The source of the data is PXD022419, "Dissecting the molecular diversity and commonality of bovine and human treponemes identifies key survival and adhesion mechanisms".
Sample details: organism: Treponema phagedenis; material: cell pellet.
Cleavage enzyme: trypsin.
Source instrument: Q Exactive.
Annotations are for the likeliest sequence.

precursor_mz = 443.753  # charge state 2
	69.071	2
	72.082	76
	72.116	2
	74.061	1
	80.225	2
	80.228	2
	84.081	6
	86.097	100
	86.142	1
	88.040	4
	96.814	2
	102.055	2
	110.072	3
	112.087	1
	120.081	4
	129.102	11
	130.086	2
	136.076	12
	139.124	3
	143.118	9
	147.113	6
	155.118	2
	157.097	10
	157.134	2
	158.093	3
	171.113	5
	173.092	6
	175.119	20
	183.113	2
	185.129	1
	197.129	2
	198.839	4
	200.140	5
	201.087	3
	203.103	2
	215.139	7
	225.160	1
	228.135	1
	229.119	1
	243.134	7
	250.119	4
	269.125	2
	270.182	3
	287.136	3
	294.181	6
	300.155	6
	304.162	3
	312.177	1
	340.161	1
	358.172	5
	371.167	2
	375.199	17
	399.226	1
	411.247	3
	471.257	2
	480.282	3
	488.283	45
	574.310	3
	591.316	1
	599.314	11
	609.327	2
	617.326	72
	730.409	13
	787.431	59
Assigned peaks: y1+ (175.12); y2+ (304.16); y3+ (375.20); y4+ (488.28); y5+ (617.33); y6+ (730.41); y7+ (787.43); b2+ (157.10); b3+ (270.18); b4+ (399.23); y1-NH3+ (158.09); y2-NH3+ (287.14); y3-NH3+ (358.17); y4-NH3+ (471.26); y5-H2O+ (599.31); a2+ (129.10); internal GI-CO (143.12); internal IA-CO (157.13); internal GI (171.11); internal AE-CO (173.09); internal IA (185.13); internal AE (201.09); internal IE-CO (215.14); internal IE (243.13); internal GIE (300.16); imm. V (72.08); imm. L/I (86.10); imm. E (102.06); imm. R-NH3 (112.09)
Possible sequences:
  VGIEIAER	99%
Formula: C38H67N11O13
Calculated mass: 885.4920 Da
Neutral mass: 885.491 Da
Order taken from the database: none